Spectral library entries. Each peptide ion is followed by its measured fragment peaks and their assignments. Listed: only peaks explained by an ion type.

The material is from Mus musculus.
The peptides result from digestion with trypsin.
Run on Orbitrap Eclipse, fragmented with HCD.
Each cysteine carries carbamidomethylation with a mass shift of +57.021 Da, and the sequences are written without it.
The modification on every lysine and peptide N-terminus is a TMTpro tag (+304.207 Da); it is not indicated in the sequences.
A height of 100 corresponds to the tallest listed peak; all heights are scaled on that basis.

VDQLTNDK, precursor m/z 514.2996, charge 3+
197.128	2	internal LT-H2O
215.139	2	internal LT
216.098	3	internal TN
244.093	3	internal DQ
305.215	13	tag ion
331.125	2	internal TND
376.288	5	a1
404.283	21	b1
451.320	32	y1
519.310	58	b2
566.347	30	y2
619.374	14	a3
629.358	2	b3-H2O
630.342	2	b3-NH3
647.368	100	b3
663.364	12	y3-NH3
680.390	32	y3
732.458	7	a4
743.426	2	b4-NH3
760.452	20	b4
764.411	9	y4-NH3
781.438	16	y4
843.490	3	b5-H2O
861.500	2	b5
Assignment confidence: secure

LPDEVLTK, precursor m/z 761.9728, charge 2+
305.215	30	tag ion
342.130	11	internal PDE
390.304	40	a1
418.299	100	b1
441.199	10	internal PDEV
451.320	31	y1
552.368	26	y2
630.379	16	b3
665.452	28	y3
759.421	17	b4
764.521	8	y4
830.495	4	a5
858.489	17	b5
893.562	14	y5
971.573	12	b6
1072.621	6	b7
1087.632	5	y7-H2O
1105.642	80	y7
Assignment confidence: secure

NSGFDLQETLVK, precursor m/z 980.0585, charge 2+
305.215	17	tag ion
391.263	7	a1
419.258	32	b1
451.321	82	y1
506.290	15	b2
550.389	40	y2
563.312	17	b3
663.474	23	y3
682.386	14	a4
710.381	20	b4
764.522	28	y4
825.408	100	b5
893.564	21	y5
938.492	40	b6
971.052	8	p-H2O++
1021.623	14	y6
1038.556	7	a7
1066.550	37	b7
1134.707	21	y7
1167.599	7	a8
1195.593	39	b8
1249.734	8	y8
1278.630	17	b9-H2O
1296.641	33	b9
1381.731	8	a10
1391.714	15	b10-H2O
1409.726	25	b10
1508.794	25	b11
1540.857	8	y11
Assignment confidence: secure

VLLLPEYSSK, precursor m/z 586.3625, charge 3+
136.076	19	imm Y
199.108	23	internal PE-CO
223.108	2	internal YS-CO
227.103	34	internal PE
251.103	3	internal YS
305.215	7	tag ion
376.288	7	a1
390.166	6	internal PEY
404.283	28	b1
451.320	25	y1
498.770	4	y6-H2O++
507.776	6	y6++
517.367	56	b2
538.353	38	y2
602.457	7	a3
607.374	3	y3-H2O
625.385	46	y3
630.452	100	b3
715.541	6	a4
743.536	65	b4
770.439	2	y4-H2O
788.448	31	y4
899.480	4	y5-H2O
917.491	10	y5
969.631	11	b6
1014.544	12	y6
Assignment confidence: secure

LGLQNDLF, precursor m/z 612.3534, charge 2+
120.081	10	imm F
166.086	8	y1
202.082	3	internal ND-CO
230.077	11	internal ND
243.109	4	internal QN
279.171	5	y2
305.215	5	tag ion
343.161	3	internal NDL
358.136	9	internal QND
390.304	6	a1
418.299	30	b1
475.320	93	b2
560.409	21	a3
588.404	100	b3
688.468	5	a4
716.463	43	b4
830.506	7	b5
928.506	8	b6-NH3
945.533	71	b6
Assignment confidence: secure